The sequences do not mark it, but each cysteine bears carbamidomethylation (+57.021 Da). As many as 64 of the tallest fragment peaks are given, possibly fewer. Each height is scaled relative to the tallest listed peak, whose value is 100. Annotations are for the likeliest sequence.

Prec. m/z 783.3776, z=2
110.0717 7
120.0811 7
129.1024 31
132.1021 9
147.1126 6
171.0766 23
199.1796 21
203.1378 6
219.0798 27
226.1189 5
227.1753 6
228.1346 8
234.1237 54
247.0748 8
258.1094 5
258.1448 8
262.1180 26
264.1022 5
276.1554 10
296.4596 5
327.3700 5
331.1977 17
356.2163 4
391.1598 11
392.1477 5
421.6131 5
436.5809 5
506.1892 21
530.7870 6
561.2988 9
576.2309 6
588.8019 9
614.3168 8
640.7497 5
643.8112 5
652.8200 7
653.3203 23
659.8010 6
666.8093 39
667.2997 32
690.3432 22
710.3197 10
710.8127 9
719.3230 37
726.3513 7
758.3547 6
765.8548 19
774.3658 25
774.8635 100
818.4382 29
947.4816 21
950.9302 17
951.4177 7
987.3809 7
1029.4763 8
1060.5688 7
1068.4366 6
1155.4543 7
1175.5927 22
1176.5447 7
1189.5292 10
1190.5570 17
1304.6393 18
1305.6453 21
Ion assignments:
774.8635 → p-NH3++
234.1237 → a2+
129.1024 → y1-H2O+
818.4382 → y6+
262.1180 → b2+
774.3658 → p-H2O++
690.3432 → y5+
1175.5927 → y9+
506.1892 → b4+
947.4816 → y7+
1305.6453 → y10+ iso1
1304.6393 → y10+
391.1598 → b3+
276.1554 → y2+
710.3197 → b11++
561.2988 → y4+
258.1448 → y2-H2O+
120.0811 → imm(F)
726.3513 → y11++
1060.5688 → y8+
652.8200 → y10++
530.7870 → y8++
147.1126 → y1+
643.8112 → y10-H2O++
392.1477 → int(FED)
Shortlist:
1) NFEDLEKEREEK (prob. 99%)
Mass error: +2.4 ppm
Explained intensity: 52%
Bonds covered: 10 of 11
Protein's organism: Homo sapiens
Neutral mass: 1564.741 Da
Residues whose order the peaks leave open: R9-E10

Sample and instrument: Taxon: Homo sapiens. Experimental condition: material: peripheral blood mononuclear cell nuclear extract; treatment: none (nuclear proteome); extract: nuclear extract, FASP digest; method: label-free, SAX fractionation; fraction: SAX pH 4. Proteins were digested with trypsin. Fragmentation technique: HCD.